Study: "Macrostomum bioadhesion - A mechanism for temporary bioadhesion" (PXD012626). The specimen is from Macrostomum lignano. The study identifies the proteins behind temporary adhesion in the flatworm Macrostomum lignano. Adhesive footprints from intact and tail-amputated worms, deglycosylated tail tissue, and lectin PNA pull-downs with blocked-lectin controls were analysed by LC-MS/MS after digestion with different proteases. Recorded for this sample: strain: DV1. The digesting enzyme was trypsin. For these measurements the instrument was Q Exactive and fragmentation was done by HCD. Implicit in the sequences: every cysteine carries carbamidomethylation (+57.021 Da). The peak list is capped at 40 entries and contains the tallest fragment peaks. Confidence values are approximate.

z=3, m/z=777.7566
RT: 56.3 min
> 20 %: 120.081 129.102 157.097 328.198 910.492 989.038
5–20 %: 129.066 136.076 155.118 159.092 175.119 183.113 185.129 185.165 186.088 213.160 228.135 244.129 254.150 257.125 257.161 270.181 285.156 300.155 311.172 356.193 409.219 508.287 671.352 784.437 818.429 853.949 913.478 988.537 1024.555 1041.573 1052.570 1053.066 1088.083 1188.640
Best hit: GVAGAGVLAGFDKFKEIYVSFR, probability 0.99
PTMs: none | Calculated monoisotopic mass: 2330.2423 Da | Bonds covered: 15 of 21 | Protein match: ADP/ATP translocase (BOX15_Mlig015634g1, A0A267FYQ0) | Position in protein: 284-305 | Protein's organism: Macrostomum lignano | Measured neutral mass: 2330.248 Da | Stretches of unproven order: G1-V2, G6-V7, G10-K13, S20-F21
Assigned peaks: y1 at 175.119, y3 at 409.219, y4 at 508.287, y5 at 671.352, y6 at 784.437, y7 at 913.478, y8 at 1041.573, y9 at 1188.640, y13^2 at 818.429, y14^2 at 853.949, y15^2 at 910.492, y17^2 at 988.537, y19^2 at 1052.570, y20^2 at 1088.083, b2 at 157.097, b3 at 228.135, b4 at 285.156, b5 at 356.193, y8-NH3 at 1024.555, a2 at 129.102, a4 at 257.161, a5 at 328.198, internal AG at 129.066, internal LA at 185.129, internal VL-CO at 185.165, internal GAG at 186.088, internal VL at 213.160, internal DK at 244.129, internal AGAG at 257.125, internal GVL at 270.181, Imm-F at 120.081, Imm-Y at 136.076, y17^2+i at 989.038, y19^2+i at 1053.066